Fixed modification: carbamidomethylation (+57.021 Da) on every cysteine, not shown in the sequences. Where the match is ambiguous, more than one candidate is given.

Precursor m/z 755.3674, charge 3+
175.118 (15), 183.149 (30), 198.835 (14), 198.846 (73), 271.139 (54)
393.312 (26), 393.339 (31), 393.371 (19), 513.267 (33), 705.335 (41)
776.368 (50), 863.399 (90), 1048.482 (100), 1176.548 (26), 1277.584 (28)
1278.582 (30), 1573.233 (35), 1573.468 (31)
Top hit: AAQLEPITYTQGQSACEQIR
Estimated confidence: probable, 90%
Not ruled out: -
Mods: only the fixed ones
Molecular formula: C95H154N28O34S
Error: -4.4 ppm
Share of listed intensity explained: 64%
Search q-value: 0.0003
Observed mass: 2263.080 Da
Residues whose order the peaks leave open: A1-Q3, L4-E5, P6-Y9, G12-Q13, C16-I19
Labelled peaks: 175.118 (y(1)+), 271.139 (b(3)+), 513.267 (b(5)+), 705.335 (y(5)+), 776.368 (y(6)+), 863.399 (y(7)+), 1048.482 (y(9)+), 1176.548 (y(10)+), 1277.584 (y(11)+), 1278.582 (y(11)+ isotope)

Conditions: Species sampled: Bos taurus. Conditions of this sample: strain: TBL20 (BL20 infected with Theileria annulata Hissar); material: extracellular vesicles from culture supernatant; treatment: Theileria annulata infection; time: 12 hours conditioning; medium: RPMI with 20% EV-depleted fetal calf serum; extract: ultracentrifugation EV pellet, tryptic digest. Protease used: trypsin. Tandem mass spectra were obtained on Q Exactive.